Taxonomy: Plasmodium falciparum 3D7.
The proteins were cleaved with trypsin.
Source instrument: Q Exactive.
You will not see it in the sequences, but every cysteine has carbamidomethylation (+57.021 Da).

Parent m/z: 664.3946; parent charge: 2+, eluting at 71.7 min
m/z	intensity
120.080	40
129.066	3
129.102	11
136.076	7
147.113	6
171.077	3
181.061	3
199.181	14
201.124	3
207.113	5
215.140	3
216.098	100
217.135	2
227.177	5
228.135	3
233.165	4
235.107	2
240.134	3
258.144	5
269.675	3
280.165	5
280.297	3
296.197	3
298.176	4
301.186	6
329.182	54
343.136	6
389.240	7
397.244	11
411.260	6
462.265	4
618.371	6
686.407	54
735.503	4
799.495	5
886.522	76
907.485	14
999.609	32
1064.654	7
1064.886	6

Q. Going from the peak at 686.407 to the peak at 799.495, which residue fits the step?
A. The separation is 113.088, consistent with leucine or isoleucine (L/I) at residue mass 113.084.

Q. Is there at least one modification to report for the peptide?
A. No, none to report.

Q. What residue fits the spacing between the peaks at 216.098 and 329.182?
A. Observed 113.084, residue mass 113.084, matched to leucine or isoleucine (L/I).

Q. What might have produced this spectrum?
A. TNLISLPSIIEK
Certainty: 0.99

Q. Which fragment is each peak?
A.
mz,ion
129.102,y1-18
147.113,y1
199.181,LI-28 internal
201.124,IS internal
216.098,b2
227.177,LI internal
228.135,NL internal
258.144,y2-18
280.165,SLP-18 internal
298.176,SLP internal
301.186,a3
329.182,b3
389.240,y3
411.260,ISLP internal
686.407,y6
799.495,y7
886.522,y8
999.609,y9